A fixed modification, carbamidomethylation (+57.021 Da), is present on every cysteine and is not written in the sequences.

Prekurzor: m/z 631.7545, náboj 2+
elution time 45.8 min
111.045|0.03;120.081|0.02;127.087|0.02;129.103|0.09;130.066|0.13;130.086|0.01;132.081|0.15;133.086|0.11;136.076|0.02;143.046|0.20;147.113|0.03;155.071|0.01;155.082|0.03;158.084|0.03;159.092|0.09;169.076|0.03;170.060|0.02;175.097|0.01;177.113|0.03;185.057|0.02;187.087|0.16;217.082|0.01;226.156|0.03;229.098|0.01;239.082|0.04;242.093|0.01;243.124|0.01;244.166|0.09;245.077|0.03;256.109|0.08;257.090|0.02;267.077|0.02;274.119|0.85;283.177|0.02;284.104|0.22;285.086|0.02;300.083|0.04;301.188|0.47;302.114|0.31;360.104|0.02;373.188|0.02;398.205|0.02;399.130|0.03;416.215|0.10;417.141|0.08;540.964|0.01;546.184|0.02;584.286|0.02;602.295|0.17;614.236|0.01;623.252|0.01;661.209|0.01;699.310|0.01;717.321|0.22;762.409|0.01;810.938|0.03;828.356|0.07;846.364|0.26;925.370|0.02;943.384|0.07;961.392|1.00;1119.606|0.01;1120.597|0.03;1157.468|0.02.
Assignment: DWDEDWDGPK (prob. 0.99)
Formula: C56H71N13O21; Theoretical neutral mass: 1261.4887 Da; Precursor error: +4.5 ppm; Neutral mass: 1261.494 Da
Marked peaks:
* 127.087 = internal GP-CO
* 129.103 = y1-H2O
* 130.086 = y1-NH3
* 147.113 = y1
* 155.082 = internal GP
* 159.092 = immonium W
* 217.082 = internal DE-CO
* 226.156 = y2-H2O
* 244.166 = y2
* 245.077 = internal DE
* 274.119 = a2
* 283.177 = y3-H2O
* 284.104 = b2-H2O
* 301.188 = y3
* 302.114 = b2
* 360.104 = internal DED
* 398.205 = y4-H2O
* 399.130 = b3-H2O
* 416.215 = y4
* 417.141 = b3
* 546.184 = b4
* 584.286 = y5-H2O
* 602.295 = y5
* 661.209 = b5
* 699.310 = y6-H2O
* 717.321 = y6
* 828.356 = y7-H2O
* 846.364 = y7
* 943.384 = y8-H2O
* 961.392 = y8

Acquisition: Species of origin: Homo sapiens. Fragmentation: HCD.